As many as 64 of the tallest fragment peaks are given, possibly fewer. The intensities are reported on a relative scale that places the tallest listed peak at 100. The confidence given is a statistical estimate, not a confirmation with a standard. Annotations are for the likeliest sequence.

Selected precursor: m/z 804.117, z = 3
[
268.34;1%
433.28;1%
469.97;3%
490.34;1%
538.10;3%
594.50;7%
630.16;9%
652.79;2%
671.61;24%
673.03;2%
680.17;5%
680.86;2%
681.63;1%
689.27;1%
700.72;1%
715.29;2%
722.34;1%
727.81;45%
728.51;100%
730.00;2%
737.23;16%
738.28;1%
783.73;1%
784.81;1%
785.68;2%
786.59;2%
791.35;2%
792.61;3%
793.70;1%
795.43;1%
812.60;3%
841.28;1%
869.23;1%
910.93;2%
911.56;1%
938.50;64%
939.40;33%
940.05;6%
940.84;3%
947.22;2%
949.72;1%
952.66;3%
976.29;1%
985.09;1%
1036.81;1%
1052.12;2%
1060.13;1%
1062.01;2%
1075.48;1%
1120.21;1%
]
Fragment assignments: y9++ (469.97) | b8++ (594.50) | b9++ (630.16) | b10-H2O++ (671.61) | b11-H2O++ (727.81) | b11++ (737.23) | b5+ (812.60) | y9+ (938.50) | y9+ M+1 (939.40)
Sequence: [+229.1629]-DPWALVYIATIPGPEGLVNR
Reliability: fairly confident
PTMs: a TMT 6/10/11-plex tag on the N-terminus | Elemental formula: C110[13C]4H177N26[15N]O30 | Calculated monoisotopic mass: 2409.3259 Da | Intensity explained: 54% | Cleavages seen: 4 of 19 | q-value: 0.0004 | From protein: Tubulin-tyrosine ligase (PAPYR_4157, A0ABQ8UKM7) | Location: 1217-1236 | Species: Paratrimastix pyriformis | Residues whose order the peaks leave open: D1-L5, V6-I8, T10-I11, P12-R20

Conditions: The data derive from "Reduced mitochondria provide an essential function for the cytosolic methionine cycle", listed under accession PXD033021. The biological material was derived from Paratrimastix pyriformis. Sample conditions: material: cells; tmt channels: differential centrifugation subcellular fractions (LOPIT). For digestion, trypsin was used. MS/MS on Orbitrap Fusion, fragmentation by CID. MS2 resolution: low (0.5 m/z tolerance).